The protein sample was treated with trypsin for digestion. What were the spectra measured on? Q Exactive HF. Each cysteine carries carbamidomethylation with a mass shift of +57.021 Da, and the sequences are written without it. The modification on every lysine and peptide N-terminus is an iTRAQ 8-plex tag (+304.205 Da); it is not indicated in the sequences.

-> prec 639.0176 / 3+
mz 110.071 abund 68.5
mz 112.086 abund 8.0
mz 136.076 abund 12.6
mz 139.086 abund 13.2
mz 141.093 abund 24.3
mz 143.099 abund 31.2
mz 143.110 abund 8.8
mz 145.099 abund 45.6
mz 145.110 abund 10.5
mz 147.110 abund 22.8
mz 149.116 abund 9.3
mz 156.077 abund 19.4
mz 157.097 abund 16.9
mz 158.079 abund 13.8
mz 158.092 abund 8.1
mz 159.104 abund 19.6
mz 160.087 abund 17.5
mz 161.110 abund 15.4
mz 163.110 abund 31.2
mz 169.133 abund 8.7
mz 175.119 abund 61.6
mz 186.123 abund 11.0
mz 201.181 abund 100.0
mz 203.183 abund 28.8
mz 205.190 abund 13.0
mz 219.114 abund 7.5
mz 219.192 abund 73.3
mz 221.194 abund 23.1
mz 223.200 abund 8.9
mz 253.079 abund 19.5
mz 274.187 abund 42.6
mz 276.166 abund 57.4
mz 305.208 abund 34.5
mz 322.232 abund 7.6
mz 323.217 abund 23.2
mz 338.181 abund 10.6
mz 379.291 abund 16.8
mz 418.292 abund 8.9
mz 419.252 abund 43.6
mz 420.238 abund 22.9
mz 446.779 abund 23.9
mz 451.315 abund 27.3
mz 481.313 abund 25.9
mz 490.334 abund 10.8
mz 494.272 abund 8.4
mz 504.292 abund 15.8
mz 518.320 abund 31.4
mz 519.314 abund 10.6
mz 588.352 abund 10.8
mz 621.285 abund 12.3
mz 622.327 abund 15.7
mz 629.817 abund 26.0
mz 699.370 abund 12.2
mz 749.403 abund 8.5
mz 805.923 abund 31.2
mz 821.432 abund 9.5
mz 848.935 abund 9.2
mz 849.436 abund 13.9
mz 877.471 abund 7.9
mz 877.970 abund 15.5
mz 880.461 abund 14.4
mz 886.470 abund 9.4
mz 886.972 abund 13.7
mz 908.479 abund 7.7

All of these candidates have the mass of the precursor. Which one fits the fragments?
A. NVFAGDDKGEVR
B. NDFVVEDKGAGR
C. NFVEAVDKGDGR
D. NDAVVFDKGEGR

Answer A: NVFAGDDKGEVR. A count of matched b and y ions gives 9 for A, 2 for B, 2 for C and 2 for D.

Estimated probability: 99%
Assigned peaks:
mz,ion
175.119,y(1)
274.187,y(2)
446.779,y(5)(2+)
504.292,y(6)(2+)
699.370,y(10)(2+)
419.252,b(1)
518.320,b(2)
908.479,b(6)
821.432,b(10)(2+)
158.092,y(1)-NH3
490.334,a(2)
112.086,R-NH3 immonium